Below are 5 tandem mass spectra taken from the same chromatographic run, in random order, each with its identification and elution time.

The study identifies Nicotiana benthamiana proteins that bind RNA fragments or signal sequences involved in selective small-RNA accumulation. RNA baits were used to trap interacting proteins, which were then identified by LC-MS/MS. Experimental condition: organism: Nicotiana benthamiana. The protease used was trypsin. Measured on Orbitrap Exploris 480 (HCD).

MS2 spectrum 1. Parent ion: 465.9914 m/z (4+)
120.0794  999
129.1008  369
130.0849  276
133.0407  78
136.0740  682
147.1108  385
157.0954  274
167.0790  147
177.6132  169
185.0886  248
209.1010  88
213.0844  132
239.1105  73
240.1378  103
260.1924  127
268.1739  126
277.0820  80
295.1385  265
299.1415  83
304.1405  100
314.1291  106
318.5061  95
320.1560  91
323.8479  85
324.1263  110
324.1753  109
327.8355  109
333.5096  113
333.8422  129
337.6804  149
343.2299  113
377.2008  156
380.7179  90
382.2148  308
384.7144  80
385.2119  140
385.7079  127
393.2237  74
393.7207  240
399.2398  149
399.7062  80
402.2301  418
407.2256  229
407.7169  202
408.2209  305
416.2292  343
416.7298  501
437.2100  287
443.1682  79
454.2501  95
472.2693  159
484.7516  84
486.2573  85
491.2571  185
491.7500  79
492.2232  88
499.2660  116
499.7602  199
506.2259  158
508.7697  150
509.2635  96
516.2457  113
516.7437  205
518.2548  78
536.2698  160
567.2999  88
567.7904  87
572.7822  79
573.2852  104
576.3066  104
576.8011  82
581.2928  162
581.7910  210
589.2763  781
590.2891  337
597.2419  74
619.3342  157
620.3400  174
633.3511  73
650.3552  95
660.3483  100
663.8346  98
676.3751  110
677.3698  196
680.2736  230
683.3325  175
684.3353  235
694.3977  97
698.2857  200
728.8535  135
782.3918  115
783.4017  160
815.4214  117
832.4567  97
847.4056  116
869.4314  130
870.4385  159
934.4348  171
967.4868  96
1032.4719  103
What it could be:
#1 KRNPPTHPSYFEM[Oxidation]IK (99%)
Interpreted peaks: imm(F) at 120.0794, y1-H2O at 129.1008, y1-NH3 at 130.0849, imm(Y) at 136.0740, y1 at 147.1108, b4-NH3++ at 240.1378, y2 at 260.1924, b2-NH3 at 268.1739, y3-CH4SO at 343.2299, b3-NH3 at 382.2148, b3 at 399.2398, y3 at 407.2256, b7-NH3++ at 407.7169, b7++ at 416.2292, y4-CH4SO at 472.2693, b9-H2O++ at 499.2660, b9-NH3++ at 499.7602, y4-H2O at 518.2548, y4 at 536.2698, b10-NH3++ at 581.2928, b10-NH3++ M+1 at 581.7910, y5-CH4SO at 619.3342, b6-H2O at 676.3751, b6-NH3 at 677.3698, y5 at 683.3325, b6 at 694.3977, y6-CH4SO at 782.3918, y7-CH4SO at 869.4314
Recorded at 53.5 min

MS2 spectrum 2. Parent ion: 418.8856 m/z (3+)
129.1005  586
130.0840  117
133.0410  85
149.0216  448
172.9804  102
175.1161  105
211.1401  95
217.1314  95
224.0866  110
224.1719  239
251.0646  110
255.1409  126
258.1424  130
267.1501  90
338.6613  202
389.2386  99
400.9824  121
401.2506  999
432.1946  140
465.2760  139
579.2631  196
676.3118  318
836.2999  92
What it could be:
#1 KAPPANPFC[Carbamidomethyl]PR (99%)
Interpreted peaks: imm(C(cam)) at 133.0410, y1 at 175.1161, y2-NH3 at 255.1409, y5++ at 338.6613, y3 at 432.1946, b5 at 465.2760, y4 at 579.2631, y5 at 676.3118
Recorded at 55.7 min

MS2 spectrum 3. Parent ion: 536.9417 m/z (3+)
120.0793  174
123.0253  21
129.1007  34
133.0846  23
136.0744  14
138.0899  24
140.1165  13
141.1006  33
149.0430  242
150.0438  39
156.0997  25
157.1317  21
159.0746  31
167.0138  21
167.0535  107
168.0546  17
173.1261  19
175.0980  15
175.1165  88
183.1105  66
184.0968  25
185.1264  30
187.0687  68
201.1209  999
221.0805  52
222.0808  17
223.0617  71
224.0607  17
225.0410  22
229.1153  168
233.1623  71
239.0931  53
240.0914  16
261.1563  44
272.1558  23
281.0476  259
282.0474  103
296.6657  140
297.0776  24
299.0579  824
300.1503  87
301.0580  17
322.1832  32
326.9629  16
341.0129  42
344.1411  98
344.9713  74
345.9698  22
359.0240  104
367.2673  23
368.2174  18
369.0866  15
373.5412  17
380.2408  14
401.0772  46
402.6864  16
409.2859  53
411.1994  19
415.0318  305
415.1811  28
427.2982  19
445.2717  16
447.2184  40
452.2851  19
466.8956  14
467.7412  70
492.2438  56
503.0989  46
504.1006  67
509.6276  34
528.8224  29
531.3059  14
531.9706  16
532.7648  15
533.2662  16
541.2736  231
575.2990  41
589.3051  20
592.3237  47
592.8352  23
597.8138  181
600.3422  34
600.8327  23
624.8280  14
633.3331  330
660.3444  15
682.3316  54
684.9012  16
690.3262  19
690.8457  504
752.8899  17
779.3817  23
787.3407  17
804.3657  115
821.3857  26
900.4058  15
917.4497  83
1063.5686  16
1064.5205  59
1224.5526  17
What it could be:
#1 DLDALFLNDNRFR (99%)
Interpreted peaks: imm(F) at 120.0793, internal-AL-CO at 157.1317, internal-DA-CO at 159.0746, y1 at 175.1165, internal-AL at 185.1264, internal-DA at 187.0687, a2 at 201.1209, b2 at 229.1153, internal-LF-CO at 233.1623, internal-LF at 261.1563, y4++ at 296.6657, internal-LDA at 300.1503, y2 at 322.1832, b3 at 344.1411, y6-NH3++ at 402.6864, y6++ at 411.1994, b4 at 415.1811, internal-ALFL at 445.2717, internal-DALF at 447.2184, y7++ at 467.7412, y8-NH3++ at 532.7648, y8-NH3++ M+1 at 533.2662, y8++ at 541.2736, y4-NH3 at 575.2990, y9-NH3++ at 589.3051, y4 at 592.3237, y9++ at 597.8138, y10++ at 633.3331, y11-NH3++ at 682.3316, y5-NH3 at 690.3262, y11++ at 690.8457, y6-NH3 at 804.3657, y6 at 821.3857, y7-NH3 at 917.4497, y8-NH3 at 1064.5205
Recorded at 94.0 min

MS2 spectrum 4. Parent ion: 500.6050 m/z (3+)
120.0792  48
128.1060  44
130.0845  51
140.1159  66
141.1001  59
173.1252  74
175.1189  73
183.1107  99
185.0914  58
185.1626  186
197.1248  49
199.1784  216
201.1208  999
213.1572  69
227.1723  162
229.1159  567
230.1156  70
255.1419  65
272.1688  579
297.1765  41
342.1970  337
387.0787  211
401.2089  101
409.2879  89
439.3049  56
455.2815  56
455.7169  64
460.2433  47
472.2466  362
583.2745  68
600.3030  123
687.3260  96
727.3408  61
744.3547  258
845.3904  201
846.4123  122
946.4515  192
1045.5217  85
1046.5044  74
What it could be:
#1 DLLIVTTGSQAEPR (99%)
Interpreted peaks: y1 at 175.1189, internal-IV-CO at 185.1626, internal-LL-CO at 199.1784, a2 at 201.1208, internal-IV at 213.1572, internal-LL at 227.1723, b2 at 229.1159, y2-NH3 at 255.1419, y2 at 272.1688, b3 at 342.1970, y3 at 401.2089, b4 at 455.2815, y4 at 472.2466, y5-NH3 at 583.2745, y5 at 600.3030, y7 at 744.3547, y9 at 946.4515, y10 at 1045.5217
Recorded at 86.2 min

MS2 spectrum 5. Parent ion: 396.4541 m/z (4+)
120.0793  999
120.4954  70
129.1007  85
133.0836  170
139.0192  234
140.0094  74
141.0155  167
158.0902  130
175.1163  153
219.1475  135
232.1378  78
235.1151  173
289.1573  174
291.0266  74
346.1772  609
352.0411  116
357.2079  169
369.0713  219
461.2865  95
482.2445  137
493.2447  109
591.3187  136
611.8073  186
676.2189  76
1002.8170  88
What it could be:
#1 KLDPHIEEQFGGGR (99%)
Interpreted peaks: imm(F) at 120.0793, y1-NH3 at 158.0902, y1 at 175.1163, y2 at 232.1378, internal-PH at 235.1151, y3 at 289.1573, y4 at 346.1772, b3 at 357.2079, y5 at 493.2447, b5 at 591.3187
Recorded at 65.3 min